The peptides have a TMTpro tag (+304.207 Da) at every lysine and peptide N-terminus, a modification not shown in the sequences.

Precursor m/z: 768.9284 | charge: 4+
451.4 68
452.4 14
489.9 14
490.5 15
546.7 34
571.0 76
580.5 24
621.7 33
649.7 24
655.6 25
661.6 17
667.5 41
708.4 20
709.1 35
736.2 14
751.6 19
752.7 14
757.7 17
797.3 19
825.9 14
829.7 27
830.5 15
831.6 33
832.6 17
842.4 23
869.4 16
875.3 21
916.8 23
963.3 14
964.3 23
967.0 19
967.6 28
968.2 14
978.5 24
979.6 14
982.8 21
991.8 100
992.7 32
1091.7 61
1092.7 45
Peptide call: IWGLGFLPQVSTDLTPQTFSEK
Chance of being right: 0.90
Modified residues: only the fixed ones
Chemical formula: C131[13C]14H224N28[15N]4O40
Theoretical neutral mass: 3071.6829 Da
Precursor error: +0.5 ppm
Bond coverage: 10 of 21
Protein: DnaJ homolog subfamily C member 10 (DNAJC10, Q8IXB1)
Neutral mass: 3071.684 Da
Stretches of unproven order: I1-G3, L4-G5, P8-V10, S11-L14, P16-F19
Ions assigned: 451.4 = y1; 452.4 = y1 isotope; 571.0 = y7 2+; 580.5 = y2; 621.7 = y8 2+; 661.6 = b3; 667.5 = y3; 829.7 = y12 2+; 831.6 = b5; 832.6 = b5 isotope; 916.8 = b14 2+; 967.0 = b15 2+; 978.5 = b6; 979.6 = b6 isotope; 991.8 = y15 2+; 1091.7 = b7; 1092.7 = b7 isotope

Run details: Species of origin: Homo sapiens. Sample conditions: strain: HEK293T; material: cultured cells; extract: AHA-labelled newly synthesized proteins, streptavidin enrichment. The protease here was trypsin. Instrument: Orbitrap Fusion Lumos; fragmentation: CID. Fragment masses are of low resolution, good to about 0.5 m/z.